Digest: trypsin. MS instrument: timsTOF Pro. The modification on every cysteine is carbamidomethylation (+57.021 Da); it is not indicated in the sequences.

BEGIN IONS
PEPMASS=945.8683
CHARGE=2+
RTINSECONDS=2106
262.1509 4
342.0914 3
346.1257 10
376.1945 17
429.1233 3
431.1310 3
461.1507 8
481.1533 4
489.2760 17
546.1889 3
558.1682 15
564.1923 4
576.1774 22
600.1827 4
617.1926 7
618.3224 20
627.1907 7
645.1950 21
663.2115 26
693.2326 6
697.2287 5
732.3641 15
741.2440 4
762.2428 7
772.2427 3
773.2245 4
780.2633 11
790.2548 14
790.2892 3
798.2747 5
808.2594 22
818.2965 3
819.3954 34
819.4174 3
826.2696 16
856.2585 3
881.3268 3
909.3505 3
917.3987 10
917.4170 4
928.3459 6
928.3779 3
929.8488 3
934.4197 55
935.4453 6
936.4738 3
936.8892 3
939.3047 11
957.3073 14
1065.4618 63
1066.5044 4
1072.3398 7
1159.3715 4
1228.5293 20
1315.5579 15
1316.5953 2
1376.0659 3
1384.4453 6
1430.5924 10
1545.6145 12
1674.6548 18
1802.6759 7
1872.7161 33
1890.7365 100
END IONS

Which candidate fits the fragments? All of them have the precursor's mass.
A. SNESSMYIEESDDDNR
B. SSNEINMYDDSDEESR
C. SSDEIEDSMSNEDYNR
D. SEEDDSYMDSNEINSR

Answer: D (SEEDDSYMDSNEINSR).

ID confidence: very strong
Peak labels: [(262.1509, "y2"), (346.1257, "b3"), (376.1945, "y3"), (461.1507, "b4"), (481.1533, "DDSY internal"), (489.2760, "y4"), (558.1682, "b5-H2O"), (576.1774, "b5"), (618.3224, "y5"), (645.1950, "b6-H2O"), (663.2115, "b6"), (732.3641, "y6"), (798.2747, "a7"), (808.2594, "b7-H2O"), (819.3954, "y7"), (826.2696, "b7"), (917.3987, "y8-NH3"), (934.4197, "y8"), (939.3047, "b8-H2O"), (957.3073, "b8"), (1065.4618, "y9"), (1072.3398, "b9"), (1159.3715, "b10"), (1228.5293, "y10"), (1315.5579, "y11"), (1384.4453, "b12-H2O"), (1430.5924, "y12"), (1545.6145, "y13"), (1674.6548, "y14"), (1890.7365, "parent")]